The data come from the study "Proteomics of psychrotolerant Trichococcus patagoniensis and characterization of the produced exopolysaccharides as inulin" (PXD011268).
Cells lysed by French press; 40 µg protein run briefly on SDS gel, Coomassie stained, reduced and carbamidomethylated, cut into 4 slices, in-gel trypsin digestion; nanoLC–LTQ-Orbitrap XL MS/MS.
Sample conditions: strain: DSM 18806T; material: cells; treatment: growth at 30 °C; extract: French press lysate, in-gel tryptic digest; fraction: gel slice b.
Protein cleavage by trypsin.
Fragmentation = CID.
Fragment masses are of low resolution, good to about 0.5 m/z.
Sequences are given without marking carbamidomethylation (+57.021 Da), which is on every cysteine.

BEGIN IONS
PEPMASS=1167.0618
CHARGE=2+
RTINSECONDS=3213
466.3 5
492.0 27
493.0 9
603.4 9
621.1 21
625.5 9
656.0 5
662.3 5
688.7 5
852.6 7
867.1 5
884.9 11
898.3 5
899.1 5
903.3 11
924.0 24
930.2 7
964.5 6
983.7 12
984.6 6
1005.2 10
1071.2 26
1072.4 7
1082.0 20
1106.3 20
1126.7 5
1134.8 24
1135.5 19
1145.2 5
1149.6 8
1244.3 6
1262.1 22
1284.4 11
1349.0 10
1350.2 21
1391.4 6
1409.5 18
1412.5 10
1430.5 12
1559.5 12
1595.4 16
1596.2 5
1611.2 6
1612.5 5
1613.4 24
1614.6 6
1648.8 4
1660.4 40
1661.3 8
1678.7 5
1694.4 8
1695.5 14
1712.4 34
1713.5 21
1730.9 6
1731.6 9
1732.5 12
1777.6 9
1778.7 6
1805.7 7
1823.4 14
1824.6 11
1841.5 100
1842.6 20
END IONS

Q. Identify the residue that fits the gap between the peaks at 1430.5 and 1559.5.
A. The spacing comes out at 129.0. That corresponds to glutamate (E), residue mass 129.0.

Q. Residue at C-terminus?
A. Residue: lysine (K).

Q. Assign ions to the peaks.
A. {"492.0": "y4", "621.1": "y5", "867.1": "y7", "924.0": "y8", "1071.2": "y9", "1430.5": "y12", "1559.5": "y13", "1660.4": "y14", "1731.6": "y15", "930.2": "y16^2", "1082.0": "y19^2", "903.3": "b9", "1262.1": "b12", "1409.5": "b13", "1613.4": "b15", "1712.4": "b16", "1841.5": "b17", "1412.5": "y12-18", "656.0": "b7-17", "1145.2": "b11-18", "1244.3": "b12-18", "1391.4": "b13-18", "1595.4": "b15-18", "1694.4": "b16-18", "1695.5": "b16-17", "1823.4": "b17-18", "493.0": "y4 13C", "1072.4": "y9 13C", "1596.2": "b15-18 13C", "1614.6": "b15 13C", "1661.3": "y14 13C", "1713.5": "b16 13C", "1732.5": "y15 13C", "1842.6": "b17 13C"}

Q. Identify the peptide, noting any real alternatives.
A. GLSESQATEM(ox)IVM(ox)GFVEPFTK [0.99]

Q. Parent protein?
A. Iron-regulated ABC transporter membrane component SufB (C8U37_11210, A0A2T5IIW4), residues 421 to 441.

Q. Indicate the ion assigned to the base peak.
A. The identity of the m/z 1841.5 peak is b17: the first 17 residues (GLSESQATEMIVMGFVE), charge 1+.

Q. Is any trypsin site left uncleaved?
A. Missed sites: 0.